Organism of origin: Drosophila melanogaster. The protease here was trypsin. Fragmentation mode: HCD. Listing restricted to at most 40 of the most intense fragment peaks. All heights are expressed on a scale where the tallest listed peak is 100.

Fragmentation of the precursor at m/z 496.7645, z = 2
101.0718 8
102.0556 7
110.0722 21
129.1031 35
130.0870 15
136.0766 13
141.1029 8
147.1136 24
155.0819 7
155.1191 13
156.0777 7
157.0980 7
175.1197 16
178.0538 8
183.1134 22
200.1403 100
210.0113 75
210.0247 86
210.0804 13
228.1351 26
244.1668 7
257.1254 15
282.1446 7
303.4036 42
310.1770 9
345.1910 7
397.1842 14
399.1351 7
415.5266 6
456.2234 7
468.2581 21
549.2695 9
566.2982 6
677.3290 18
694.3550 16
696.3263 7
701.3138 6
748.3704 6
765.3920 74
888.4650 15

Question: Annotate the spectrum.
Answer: 101.0718 immonium Q, 129.1031 y1-H2O, 130.0870 y1-NH3, 136.0766 immonium Y, 147.1136 y1, 200.1403 a2, 228.1351 b2, 282.1446 b3-NH3, 310.1770 y2, 456.2234 AQQQ internal, 549.2695 y4-NH3, 566.2982 y4, 677.3290 y5-NH3, 694.3550 y5, 748.3704 y6-NH3, 765.3920 y6

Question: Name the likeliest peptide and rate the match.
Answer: NLAQQQYK
Confidence: high, 99%
Other candidates: -

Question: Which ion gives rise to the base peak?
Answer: m/z 200.1403 is assigned as a2, that is, the first 2 residues (NL), charge 1+, minus CO.

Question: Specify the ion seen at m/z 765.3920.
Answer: The signal at m/z 765.3920 is annotated y6: the last 6 residues (AQQQYK), charge 1+.

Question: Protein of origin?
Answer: Tiggrin (Tig, Q9VMD9), residues 1011 to 1018.